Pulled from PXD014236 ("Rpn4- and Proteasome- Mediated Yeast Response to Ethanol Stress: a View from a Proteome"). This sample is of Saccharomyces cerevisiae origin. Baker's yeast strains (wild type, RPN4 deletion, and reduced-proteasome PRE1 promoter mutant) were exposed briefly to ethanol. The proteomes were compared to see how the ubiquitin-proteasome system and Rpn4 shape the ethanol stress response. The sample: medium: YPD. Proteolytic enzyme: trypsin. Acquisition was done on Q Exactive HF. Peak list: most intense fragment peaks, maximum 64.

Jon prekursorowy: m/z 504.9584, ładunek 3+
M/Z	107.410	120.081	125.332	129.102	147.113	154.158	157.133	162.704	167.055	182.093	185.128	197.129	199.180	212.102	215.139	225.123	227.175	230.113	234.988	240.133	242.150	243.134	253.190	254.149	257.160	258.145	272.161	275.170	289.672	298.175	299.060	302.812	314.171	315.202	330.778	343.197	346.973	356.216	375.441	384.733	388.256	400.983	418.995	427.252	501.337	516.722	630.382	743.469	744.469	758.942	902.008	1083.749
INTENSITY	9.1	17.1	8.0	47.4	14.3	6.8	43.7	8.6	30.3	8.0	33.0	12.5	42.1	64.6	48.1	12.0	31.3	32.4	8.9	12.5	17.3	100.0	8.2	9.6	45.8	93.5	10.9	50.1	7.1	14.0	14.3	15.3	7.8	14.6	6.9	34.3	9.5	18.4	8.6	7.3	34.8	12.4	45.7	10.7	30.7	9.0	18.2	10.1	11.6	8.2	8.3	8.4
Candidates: {"ASALLDQALELIQK": 0.99}
Theoretical neutral mass: 1511.8559 Da; Error: -1.7 ppm; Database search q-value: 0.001; From protein: T-complex protein 1 subunit epsilon (CCT5, P40413); Position in protein: 126-139; Observed mass: 1511.853 Da; Cleavage: one end was not made by the enzyme; Order not fixed by the main ion series: A1-A3, L5-A8
Fragment matches: 147.113 y1, 275.170 y2, 388.256 y3, 501.337 y4, 630.382 y5, 743.469 y6, 230.113 b3, 343.197 b4, 129.102 y1-H2O, 257.160 y2-H2O, 258.145 y2-NH3, 212.102 b3-H2O, 315.202 a4, 254.149 int. SAL-H2O, 272.161 int. SAL, 314.171 int. ALE, 356.216 int. LEL, 427.252 int. ALEL